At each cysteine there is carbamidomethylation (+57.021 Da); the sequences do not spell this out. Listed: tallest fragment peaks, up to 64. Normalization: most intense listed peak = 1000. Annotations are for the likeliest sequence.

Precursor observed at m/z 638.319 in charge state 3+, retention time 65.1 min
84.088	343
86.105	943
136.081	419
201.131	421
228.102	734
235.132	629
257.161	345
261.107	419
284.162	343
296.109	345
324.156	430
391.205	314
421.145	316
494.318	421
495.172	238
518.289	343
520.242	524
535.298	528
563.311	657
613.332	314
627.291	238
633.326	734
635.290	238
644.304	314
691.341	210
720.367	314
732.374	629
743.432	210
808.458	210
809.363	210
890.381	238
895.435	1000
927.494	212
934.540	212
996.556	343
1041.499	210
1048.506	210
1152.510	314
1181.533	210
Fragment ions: y3 at 391.205, int(PCY) at 421.145, y4 at 520.242, b5 at 563.311, y10^2 at 627.291, y5 at 633.326, y6 at 732.374, b7-H2O at 743.432, y7 at 895.435, y9 at 1152.510, b10 at 1181.533
Putative IDs:
  KYSAIPTPCYVLESER (99%)
Modified residues: only the fixed ones | Backbone bonds with an ion: 8 of 15 | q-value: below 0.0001 | Residues the ladder does not order: K1-I5, P8-C9, S14-R16

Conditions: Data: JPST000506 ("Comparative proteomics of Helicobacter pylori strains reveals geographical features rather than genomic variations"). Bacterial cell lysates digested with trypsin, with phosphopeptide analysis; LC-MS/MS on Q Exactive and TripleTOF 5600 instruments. The sample: organism: Helicobacter pylori. Protein cleavage by trypsin.